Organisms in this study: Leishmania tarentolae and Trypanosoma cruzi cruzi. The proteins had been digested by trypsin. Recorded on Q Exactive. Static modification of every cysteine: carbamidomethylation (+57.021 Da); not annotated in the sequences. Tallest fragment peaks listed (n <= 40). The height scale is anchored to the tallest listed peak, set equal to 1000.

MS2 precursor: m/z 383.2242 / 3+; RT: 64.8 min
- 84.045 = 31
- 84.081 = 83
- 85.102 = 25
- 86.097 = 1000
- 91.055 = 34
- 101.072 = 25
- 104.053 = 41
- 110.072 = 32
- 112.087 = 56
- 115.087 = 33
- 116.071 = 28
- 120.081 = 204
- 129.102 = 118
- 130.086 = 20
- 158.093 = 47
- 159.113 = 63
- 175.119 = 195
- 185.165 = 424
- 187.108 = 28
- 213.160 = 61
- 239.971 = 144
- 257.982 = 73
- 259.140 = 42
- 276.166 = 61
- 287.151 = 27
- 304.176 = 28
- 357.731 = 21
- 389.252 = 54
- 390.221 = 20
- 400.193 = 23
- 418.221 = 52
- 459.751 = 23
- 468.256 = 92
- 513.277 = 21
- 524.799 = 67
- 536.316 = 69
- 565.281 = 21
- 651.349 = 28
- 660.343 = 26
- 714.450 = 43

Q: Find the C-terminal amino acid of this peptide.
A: It is arginine (R).

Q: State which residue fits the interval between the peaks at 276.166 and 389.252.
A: Delta = 113.086; match: leucine or isoleucine (L/I) (residue mass 113.084).

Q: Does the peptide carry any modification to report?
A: No, there is none to report.

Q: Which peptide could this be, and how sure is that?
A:
1. VIQRDFLTR: 99%

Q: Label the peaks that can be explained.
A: 175.119 (y1), 276.166 (y2), 389.252 (y3), 536.316 (y4), 651.349 (y5), 468.256 (y7²⁺), 524.799 (y8²⁺), 213.160 (b2), 158.093 (y1-NH3), 259.140 (y2-NH3), 185.165 (a2), 400.193 (QRD internal), 513.277 (IQRD internal), 84.045 (imm(Q-NH3)), 86.097 (imm(L/I)), 101.072 (imm(Q)), 112.087 (imm(R-NH3)), 120.081 (imm(F))

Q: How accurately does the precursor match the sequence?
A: The theoretical value, m/z 383.2243, yields a relative error of -0.1 ppm.